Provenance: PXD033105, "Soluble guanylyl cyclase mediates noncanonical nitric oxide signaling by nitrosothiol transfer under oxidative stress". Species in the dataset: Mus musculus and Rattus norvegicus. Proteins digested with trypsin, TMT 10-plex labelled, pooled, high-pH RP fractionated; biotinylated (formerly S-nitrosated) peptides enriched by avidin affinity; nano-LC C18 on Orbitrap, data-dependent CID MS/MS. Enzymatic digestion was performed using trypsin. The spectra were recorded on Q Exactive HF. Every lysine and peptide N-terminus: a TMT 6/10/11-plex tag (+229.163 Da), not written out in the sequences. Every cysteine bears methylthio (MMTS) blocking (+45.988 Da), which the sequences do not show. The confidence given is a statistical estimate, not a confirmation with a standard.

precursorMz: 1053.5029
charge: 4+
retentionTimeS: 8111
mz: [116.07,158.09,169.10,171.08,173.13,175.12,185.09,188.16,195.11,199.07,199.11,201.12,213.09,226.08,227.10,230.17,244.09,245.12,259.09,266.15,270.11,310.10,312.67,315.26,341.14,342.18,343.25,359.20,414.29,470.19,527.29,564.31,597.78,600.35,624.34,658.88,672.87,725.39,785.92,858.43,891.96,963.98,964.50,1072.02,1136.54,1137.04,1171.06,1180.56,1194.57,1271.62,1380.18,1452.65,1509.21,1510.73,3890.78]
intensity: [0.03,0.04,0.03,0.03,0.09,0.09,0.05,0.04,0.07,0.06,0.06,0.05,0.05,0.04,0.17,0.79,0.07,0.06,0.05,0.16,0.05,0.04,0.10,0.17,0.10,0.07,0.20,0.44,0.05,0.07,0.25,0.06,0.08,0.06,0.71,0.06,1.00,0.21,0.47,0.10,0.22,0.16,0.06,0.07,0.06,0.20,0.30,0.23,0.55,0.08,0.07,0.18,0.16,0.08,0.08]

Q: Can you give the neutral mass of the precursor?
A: It is 4209.982 Da, since (m/z − 1.00728) × 4 gives that value.

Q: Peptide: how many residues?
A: Residue count: 35.

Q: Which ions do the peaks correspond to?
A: y1-NH3 = 158.09 | internal PA = 169.10 | internal SI-CO = 173.13 | y1 = 175.12 | internal PS = 185.09 | internal PP = 195.11 | internal TP = 199.11 | internal SI = 201.12 | internal PD = 213.09 | internal EN-H2O = 226.08 | internal PE = 227.10 | cleaved tag = 230.17 | internal EN = 244.09 | y2-NH3 = 245.12 | internal EE = 259.09 | internal PPA = 266.15 | internal PDG = 270.11 | y6^2 = 312.67 | a1 = 315.26 | internal PEN = 341.14 | y3-NH3 = 342.18 | b1 = 343.25 | y3 = 359.20 | b2 = 414.29 | internal EPEN = 470.19 | y5 = 527.29 | y11^2 = 597.78 | b4 = 600.35 | y6 = 624.34 | b8^2 = 672.87 | y7 = 725.39 | b10^2 = 785.92 | b6 = 858.43 | b12^2 = 891.96 | b14^2 = 963.98 | b16^2 = 1072.02 | b17^2 = 1136.54 | b18-H2O^2 = 1171.06 | y11 = 1194.57 | b22^2 = 1380.18 | y13 = 1452.65 | b24^2 = 1509.21

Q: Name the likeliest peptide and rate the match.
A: LAEGEEEKPEPDGSSEESISTVEEPENETPPAPSR
Confidence: confident, 99%